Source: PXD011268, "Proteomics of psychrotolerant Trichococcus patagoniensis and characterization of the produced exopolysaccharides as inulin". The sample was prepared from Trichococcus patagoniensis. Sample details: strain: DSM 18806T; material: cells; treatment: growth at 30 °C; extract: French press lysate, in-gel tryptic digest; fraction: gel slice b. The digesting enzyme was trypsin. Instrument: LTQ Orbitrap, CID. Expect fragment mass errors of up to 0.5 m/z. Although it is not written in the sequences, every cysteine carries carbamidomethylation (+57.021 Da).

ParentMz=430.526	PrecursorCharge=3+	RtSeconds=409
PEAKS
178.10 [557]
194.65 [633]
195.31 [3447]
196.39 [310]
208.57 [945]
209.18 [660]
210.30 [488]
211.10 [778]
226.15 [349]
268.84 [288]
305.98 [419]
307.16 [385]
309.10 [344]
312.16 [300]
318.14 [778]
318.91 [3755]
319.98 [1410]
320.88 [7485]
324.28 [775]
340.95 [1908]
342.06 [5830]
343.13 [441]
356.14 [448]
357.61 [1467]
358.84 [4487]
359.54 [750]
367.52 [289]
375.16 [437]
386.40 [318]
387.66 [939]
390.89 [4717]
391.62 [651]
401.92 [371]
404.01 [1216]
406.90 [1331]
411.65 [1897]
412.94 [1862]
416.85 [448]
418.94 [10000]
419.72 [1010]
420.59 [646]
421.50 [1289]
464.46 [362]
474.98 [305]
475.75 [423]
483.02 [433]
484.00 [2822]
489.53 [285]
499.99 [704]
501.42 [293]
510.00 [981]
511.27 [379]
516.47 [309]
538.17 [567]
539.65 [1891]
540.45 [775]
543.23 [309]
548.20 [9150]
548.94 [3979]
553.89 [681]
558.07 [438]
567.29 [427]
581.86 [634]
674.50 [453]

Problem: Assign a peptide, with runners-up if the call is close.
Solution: GHEADYNDRGR
Confidence: 0.98

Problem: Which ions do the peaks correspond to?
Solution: 390.89 [y6(2+)], 411.65 [y10(3+)], 484.00 [y8(2+)], 510.00 [b5], 548.20 [y9(2+)]